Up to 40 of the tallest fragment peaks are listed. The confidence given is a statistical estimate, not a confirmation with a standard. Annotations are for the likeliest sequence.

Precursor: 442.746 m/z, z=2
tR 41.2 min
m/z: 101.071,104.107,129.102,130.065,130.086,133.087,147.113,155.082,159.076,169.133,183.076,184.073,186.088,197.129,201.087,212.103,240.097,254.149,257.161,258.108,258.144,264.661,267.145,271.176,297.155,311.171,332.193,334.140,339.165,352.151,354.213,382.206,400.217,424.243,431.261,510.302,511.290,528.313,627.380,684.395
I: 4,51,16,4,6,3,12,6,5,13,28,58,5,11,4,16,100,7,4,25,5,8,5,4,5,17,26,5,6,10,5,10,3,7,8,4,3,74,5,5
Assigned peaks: 147.11: y1 +K, 332.19: y3 +GQ, 431.26: y4 +V, 528.31: y5 +P, 264.66: y5²⁺, 627.38: y6 +V, 201.09: b2 +(ac)-GT, 258.11: b3 +G, 129.10: y1-H2O, 130.09: y1-NH3, 257.16: y2-H2O, 258.14: y2-NH3, 511.29: y5-NH3, 183.08: b2-H2O, 240.10: b3-H2O, 339.17: b4-H2O, 159.08: internal-TG, 169.13: internal-VP-CO, 186.09: internal-GQ, 197.13: internal-VP, 254.15: internal-GVP, 382.21: internal-PVGQ, 101.07: imm(Q)
ID: (ac)-GTGVPVGQK - firm, 99%
Mods: acetylation on the N-terminus
Intensity explained: 65%
Protein: Neurotrimin (NTM, Q9P121)
Position in protein: 230-238
Taxon: Homo sapiens
Precursor neutral mass: 883.477 Da
Order taken from the database: G1-T2, G7-Q8

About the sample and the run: Species of origin: Homo sapiens. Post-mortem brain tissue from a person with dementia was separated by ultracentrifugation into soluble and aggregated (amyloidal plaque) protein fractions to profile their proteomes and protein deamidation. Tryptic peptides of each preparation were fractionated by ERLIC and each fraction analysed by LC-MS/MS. The sample: run type: fraction series; material: post-mortem brain tissue; clinical group: dementia; fraction: ERLIC fraction 08. Peptides were generated by digestion with trypsin. Fragmentation used: HCD.